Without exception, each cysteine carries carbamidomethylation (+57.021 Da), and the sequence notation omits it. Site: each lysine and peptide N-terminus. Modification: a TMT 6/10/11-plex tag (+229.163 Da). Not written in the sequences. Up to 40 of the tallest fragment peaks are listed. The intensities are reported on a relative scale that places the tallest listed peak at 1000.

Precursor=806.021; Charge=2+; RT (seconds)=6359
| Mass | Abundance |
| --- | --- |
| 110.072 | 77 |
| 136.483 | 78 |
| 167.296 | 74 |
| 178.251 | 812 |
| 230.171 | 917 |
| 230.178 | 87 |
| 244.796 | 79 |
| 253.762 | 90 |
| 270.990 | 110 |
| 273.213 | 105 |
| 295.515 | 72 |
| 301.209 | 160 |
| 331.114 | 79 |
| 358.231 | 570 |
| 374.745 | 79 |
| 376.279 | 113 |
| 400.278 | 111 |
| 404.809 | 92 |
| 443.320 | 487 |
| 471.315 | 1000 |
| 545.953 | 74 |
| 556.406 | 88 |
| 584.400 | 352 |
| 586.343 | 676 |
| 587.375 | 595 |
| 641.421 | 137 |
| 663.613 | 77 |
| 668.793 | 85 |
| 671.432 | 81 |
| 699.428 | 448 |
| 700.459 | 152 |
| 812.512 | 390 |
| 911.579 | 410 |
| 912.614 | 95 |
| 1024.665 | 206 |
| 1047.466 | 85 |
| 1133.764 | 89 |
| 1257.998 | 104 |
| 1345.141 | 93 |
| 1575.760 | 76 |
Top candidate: LGADIIVLPNK
Conf.: confident
Elemental formula: C69[13C]8H133N15[15N]2O19
Monoisotopic mass: 1610.0173 Da
Matched intensity: 60%
Bond coverage: 8 of 10
Source protein: ABC3 transporter permease C-terminal domain-containing protein (Dhaf_3474, B8FQ31)
Organism: Desulfitobacterium hafniense
Residues whose order the peaks leave open: L1-G2, P9-N10
Fragment matches: y1 (376.279), y3 (587.375), y4 (700.459), y6 (912.614), b2 (400.278), b3 (471.315), b4 (586.343), b5 (699.428), b6 (812.512), b7 (911.579), b8 (1024.665), a3 (443.320), a5 (671.432), cleaved tag (230.171)

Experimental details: The analysed material came from Desulfitobacterium hafniense DCB-2. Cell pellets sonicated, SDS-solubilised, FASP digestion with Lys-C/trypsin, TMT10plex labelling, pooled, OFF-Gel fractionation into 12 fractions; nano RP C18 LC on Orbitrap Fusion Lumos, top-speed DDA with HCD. Recorded for this sample: strain: DCB-2; material: cells; extract: OFF-Gel peptide fraction; fraction: 05. Protein cleavage by trypsin. Instrument: Orbitrap Fusion Lumos (fragmentation by HCD).